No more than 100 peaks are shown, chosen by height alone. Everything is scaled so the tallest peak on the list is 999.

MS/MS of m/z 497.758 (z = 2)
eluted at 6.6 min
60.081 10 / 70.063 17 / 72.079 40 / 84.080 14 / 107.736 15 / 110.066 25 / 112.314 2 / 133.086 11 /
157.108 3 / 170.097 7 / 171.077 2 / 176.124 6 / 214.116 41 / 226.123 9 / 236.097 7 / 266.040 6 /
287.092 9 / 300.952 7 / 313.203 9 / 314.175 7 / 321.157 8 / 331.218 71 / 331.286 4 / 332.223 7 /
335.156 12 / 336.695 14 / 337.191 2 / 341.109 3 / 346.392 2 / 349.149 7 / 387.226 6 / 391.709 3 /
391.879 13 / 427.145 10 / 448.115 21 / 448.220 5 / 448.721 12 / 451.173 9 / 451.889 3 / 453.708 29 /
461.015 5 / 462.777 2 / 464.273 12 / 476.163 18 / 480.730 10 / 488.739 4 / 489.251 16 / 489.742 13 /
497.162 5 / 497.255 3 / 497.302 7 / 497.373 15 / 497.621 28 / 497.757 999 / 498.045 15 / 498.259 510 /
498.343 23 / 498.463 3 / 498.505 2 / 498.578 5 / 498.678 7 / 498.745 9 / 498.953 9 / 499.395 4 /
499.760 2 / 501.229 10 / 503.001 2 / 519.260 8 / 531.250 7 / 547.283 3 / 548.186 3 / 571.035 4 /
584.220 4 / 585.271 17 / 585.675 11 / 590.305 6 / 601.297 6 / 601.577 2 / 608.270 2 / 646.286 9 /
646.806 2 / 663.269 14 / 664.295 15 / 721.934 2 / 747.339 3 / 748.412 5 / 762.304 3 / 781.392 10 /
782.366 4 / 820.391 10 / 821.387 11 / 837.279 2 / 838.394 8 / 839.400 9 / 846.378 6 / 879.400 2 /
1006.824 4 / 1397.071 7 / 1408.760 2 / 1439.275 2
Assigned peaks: y2 = 331.218; y4 = 547.283; y6 = 781.392; b2 = 214.116; b4 = 448.220; b6 = 664.295; b7 = 820.391; y1-H2O = 157.108; y5-NH3 = 601.297; b5-H2O = 531.250; b6-H2O = 646.286; precursor-NH3++ = 489.251; precursor++ = 497.757; int NYA = 349.149; imm V = 72.079; y2 M+1 = 332.223; precursor++ M+1 = 498.259
Best match: VNYATDRR
Confidence: 75%
Neutral mass: 993.501 Da

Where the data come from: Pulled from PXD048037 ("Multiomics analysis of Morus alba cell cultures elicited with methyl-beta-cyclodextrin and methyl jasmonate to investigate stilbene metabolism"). Organism of origin: Morus alba. Conditions of this sample: material: suspension culture cells; extract: total protein, phenol extraction, tryptic digest. Protease used: trypsin. Instrument = 6550 iFunnel Q-TOF LC/MS; fragmentation = CID.